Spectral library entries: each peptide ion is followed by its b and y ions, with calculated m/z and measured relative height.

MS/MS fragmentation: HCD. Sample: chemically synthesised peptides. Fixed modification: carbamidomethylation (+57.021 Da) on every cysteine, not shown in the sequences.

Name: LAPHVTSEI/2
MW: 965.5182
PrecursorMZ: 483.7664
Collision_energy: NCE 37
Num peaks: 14
132.1019 100 y1
185.1284 31 b2
261.1445 4 y2
282.1812 2 b3
418.2191 4 b8++
419.2401 28 b4
518.3085 24 b5
548.2926 1 y5
619.3562 7 b6
685.3515 6 y6
706.3882 7 b7
782.4043 10 y7
835.4308 6 b8
853.4414 1 y8

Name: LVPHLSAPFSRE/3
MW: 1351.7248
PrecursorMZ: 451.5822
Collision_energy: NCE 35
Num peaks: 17
148.0604 1 y1
213.1598 20 b2
304.1616 3 y2
318.1610 20 y5++
391.1936 30 y3
447.2714 4 b4
522.2671 21 y9++
538.2620 59 y4
560.3555 1 b5
570.7935 3 y10++
635.3148 63 y5
647.3875 1 b6
706.3519 19 y6
718.4246 2 b7
793.3839 100 y7
906.4680 92 y8
1043.5269 9 y9

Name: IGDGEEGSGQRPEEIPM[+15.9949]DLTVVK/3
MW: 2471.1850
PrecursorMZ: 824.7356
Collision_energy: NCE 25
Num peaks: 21
147.1128 21 y1
171.1128 17 b2
173.1284 6 y3++
246.1812 6 y2
286.1397 58 b3
343.1612 6 b4
459.7519 29 y8++
472.2038 14 b5
601.2464 7 b6
721.3131 24 b14++
777.8552 24 b15++
864.4535 34 y15++
907.9695 21 y16++
918.4965 33 y8
936.4802 100 y17++
957.4127 9 b18++
1001.0015 76 y18++
1065.5228 13 y19++
1094.0336 27 y20++
1151.5470 55 y21++
1180.0577 51 y22++

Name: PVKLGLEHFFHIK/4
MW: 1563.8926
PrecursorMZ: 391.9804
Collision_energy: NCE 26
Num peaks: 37
147.1128 57 y1
197.1284 30 b2
199.1315 6 y3++
219.6574 3 b4++
248.1681 4 b5++
260.1969 38 y2
272.6657 9 y4++
276.8220 6 y6+++
292.1764 35 b8+++
325.2234 11 b3
341.1992 5 b9+++
346.2000 77 y5++
357.5309 4 y8+++
369.2314 9 b7++
376.5381 9 y9+++
390.2220 4 b10+++
397.2558 51 y3
414.7294 38 y6++
435.9083 43 b11+++
437.7609 97 b8++
456.9311 41 y11+++
473.6030 3 b12+++
479.2507 18 y7++
489.9539 76 y12+++
511.2951 39 b9++
535.7927 11 y8++
544.3242 65 y4
564.3035 66 y9++
584.8293 24 b10++
620.8455 100 y10++
653.3588 59 b11++
684.8929 24 y11++
691.3926 30 y5
737.4556 8 b7
828.4515 7 y6
874.5145 3 b8
1168.6514 4 b10

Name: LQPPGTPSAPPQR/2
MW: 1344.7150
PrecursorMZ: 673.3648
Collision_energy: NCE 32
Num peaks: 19
175.1190 1 y1
242.1499 6 b2
339.2027 1 b3
376.7061 1 y7++
400.2303 1 y3
427.2299 1 y8++
436.2554 1 b4
497.2831 3 y4
504.2671 6 y10++
552.7935 100 y11++
568.3202 1 y5
594.3246 1 b6
655.3522 1 y6
752.4050 8 y7
849.4465 1 b9
853.4526 1 y8
910.4741 2 y9
1007.5269 5 y10
1104.5796 10 y11

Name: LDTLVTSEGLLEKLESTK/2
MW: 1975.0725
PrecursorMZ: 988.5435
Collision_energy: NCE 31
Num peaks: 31
147.1128 10 y1
229.1183 25 b2
248.1605 9 y2
330.1660 100 b3
335.1925 23 y3
443.2500 35 b4
464.2351 15 y4
542.3184 15 b5
559.3268 3 y10++
577.3192 16 y5
643.3661 6 b6
667.3641 6 y12++
700.3876 2 b13++
705.4141 30 y6
717.8879 12 y13++
767.4222 11 y14++
823.9642 6 y15++
834.4567 19 y7
874.4880 11 y16++
916.4622 3 b9
932.0015 2 y17++
947.5408 23 y8
1029.5463 2 b10
1060.6249 7 y9
1117.6464 41 y10
1246.6890 15 y11
1333.7209 35 y12
1399.7679 2 b13
1434.7687 64 y13
1533.8370 21 y14
1641.8945 2 b15

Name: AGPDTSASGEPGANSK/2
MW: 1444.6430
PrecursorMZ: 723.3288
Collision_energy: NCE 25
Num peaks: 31
129.0659 1 b2
147.1128 2 y1
226.1186 2 b3
234.1448 6 y2
341.1456 16 b4
348.1878 9 y3
419.2249 2 y4
442.1932 19 b5
476.2463 3 y5
529.2253 13 b6
553.2596 1 y12++
573.2991 94 y6
600.2624 19 b7
659.2995 100 y14++
687.2944 12 b8
687.8102 17 y15++
702.3417 7 y7
744.3159 3 b9
759.3632 36 y8
846.3952 56 y9
873.3585 39 b10
917.4323 35 y10
970.4113 1 b11
1004.4644 46 y11
1027.4327 1 b12
1098.4698 5 b13
1105.5120 22 y12
1212.5127 3 b14
1220.5389 4 y13
1299.5448 1 b15
1317.5917 1 y14

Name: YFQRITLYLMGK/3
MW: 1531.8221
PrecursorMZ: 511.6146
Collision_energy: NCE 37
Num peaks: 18
147.1128 63 y1
204.1343 100 y2
298.1530 10 b4++
311.1390 5 b2
335.1747 79 y3
448.2588 29 y4
547.8232 3 y9++
595.2987 17 b4
611.3221 24 y5
611.8525 24 y10++
685.3867 25 y11++
708.3828 8 b5
724.4062 10 y6
809.4304 15 b6
825.4539 5 y7
922.5145 37 b7
1085.5779 8 b8
1222.6976 4 y10

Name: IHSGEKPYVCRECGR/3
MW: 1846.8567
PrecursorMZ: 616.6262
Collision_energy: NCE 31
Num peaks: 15
175.1190 1 y1
232.1404 1 y2
251.1503 32 b2
338.1823 5 b3
392.1711 3 y3
521.2137 2 y4
524.2463 1 b5
586.2819 1 b10++
598.7686 7 y9++
662.8161 9 y10++
727.3374 2 y11++
755.8481 19 y12++
799.3641 100 y13++
837.3798 1 b14++
867.8936 3 y14++

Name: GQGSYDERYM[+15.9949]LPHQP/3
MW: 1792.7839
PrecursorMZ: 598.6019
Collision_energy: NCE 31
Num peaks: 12
116.0706 17 y1
186.0873 68 b2
243.1088 13 b3
244.1292 15 y2
381.1881 11 y3
478.2408 24 y4
529.2660 4 y8++
593.7873 42 y9++
651.3008 32 y10++
732.8325 23 y11++
776.3484 16 y12++
804.8592 100 y13++